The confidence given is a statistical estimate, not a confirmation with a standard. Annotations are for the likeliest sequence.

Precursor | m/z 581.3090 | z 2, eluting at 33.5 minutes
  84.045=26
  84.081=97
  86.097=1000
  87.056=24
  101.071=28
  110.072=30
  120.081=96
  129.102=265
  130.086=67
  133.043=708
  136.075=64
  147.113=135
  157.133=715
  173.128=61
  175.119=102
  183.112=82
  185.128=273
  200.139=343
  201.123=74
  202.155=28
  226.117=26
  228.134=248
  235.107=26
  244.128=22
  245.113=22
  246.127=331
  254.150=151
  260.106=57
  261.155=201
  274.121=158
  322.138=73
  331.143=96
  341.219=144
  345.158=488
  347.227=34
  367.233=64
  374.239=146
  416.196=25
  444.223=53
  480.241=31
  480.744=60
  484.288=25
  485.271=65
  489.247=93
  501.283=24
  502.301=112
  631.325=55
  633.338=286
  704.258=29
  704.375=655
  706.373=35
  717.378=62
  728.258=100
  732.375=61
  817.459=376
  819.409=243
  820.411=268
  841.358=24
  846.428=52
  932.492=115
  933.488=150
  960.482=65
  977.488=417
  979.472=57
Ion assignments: 147.11 -> y1, 261.16 -> y2, 374.24 -> y3, 502.30 -> y4, 633.34 -> y5, 704.38 -> y6, 817.46 -> y7, 977.49 -> y8, 489.25 -> y8++, 185.13 -> b2, 345.16 -> b3, 129.10 -> y1-H2O, 130.09 -> y1-NH3, 244.13 -> y2-NH3, 484.29 -> y4-H2O, 485.27 -> y4-NH3, 157.13 -> a2, 200.14 -> int LN-CO, 228.13 -> int LN, 246.13 -> int LC[+57.0215]-CO, 260.11 -> int MQ, 274.12 -> int LC[+57.0215], 331.14 -> int AMQ, 84.05 -> imm(Q-NH3), 84.08 -> imm(K-NH3), 86.10 -> imm(L/I), 87.06 -> imm(N), 101.07 -> imm(Q), 133.04 -> imm(C(cam))
Top candidate: ALC[+57.0215]LAMQLNK - near certain
Chemical formula: C49H88N14O14S2
Error: -1.0 ppm
Bond coverage: 8 of 9
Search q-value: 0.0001
Protein: 26S proteasome non-ATPase regulatory subunit 2 (NEZAVI_LOCUS13276, A0A9P0MVE6)
Precursor neutral mass: 1160.603 Da

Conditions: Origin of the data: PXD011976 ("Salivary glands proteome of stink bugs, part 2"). Organism of origin: Nezara viridula. Sample details: material: salivary glands; sex and stage: mature female; extract: soluble protein extract, trypsin digest. The protease here was trypsin. Data were collected on Q Exactive Plus.